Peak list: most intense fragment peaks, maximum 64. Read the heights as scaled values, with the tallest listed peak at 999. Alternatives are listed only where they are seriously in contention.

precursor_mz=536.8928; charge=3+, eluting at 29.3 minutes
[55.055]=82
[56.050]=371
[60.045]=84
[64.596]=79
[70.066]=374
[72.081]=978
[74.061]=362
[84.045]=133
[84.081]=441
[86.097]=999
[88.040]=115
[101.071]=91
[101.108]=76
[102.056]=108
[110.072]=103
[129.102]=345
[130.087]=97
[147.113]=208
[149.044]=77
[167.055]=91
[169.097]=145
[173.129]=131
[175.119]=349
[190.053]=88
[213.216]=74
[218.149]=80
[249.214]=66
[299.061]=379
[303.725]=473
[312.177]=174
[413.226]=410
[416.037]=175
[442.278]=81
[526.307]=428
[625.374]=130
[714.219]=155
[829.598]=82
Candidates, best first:
1. M[Oxidation]NM[Oxidation]DDEDTVITHR (prob. 90%)
Modifications: oxidation on M1 and oxidation on M3 | Molecular formula: C62H101N19O27S2 | Theoretical neutral mass: 1607.6556 Da | Matched intensity: 50% | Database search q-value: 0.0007 | Protein match: Protein translocase subunit SecA (secA, A0ABM9MYS3) | Location: 591-603 | Organism: Fructobacillus tropaeoli | Measured neutral mass: 1607.657 Da | Residues whose order the peaks leave open: M1-T8
Fragment ions:
- 175.119: y1
- 312.177: y2
- 413.226: y3
- 526.307: y4
- 625.374: y5
- 72.081: imm. V
- 74.061: imm. T
- 84.045: imm. E-H2O
- 86.097: imm. L/I
- 88.040: imm. D
- 102.056: imm. E
- 110.072: imm. H

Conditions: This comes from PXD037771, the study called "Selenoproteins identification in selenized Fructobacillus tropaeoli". Sample organism: Fructobacillus tropaeoli. Sample conditions: strain: CRL 2034; material: cell-free extract; medium: MRSf; time: 24 h growth; extract: size-exclusion chromatography selenium peak fraction, trypsin digest. The protease used was trypsin. Instrument: Q Exactive HF (fragmentation by HCD).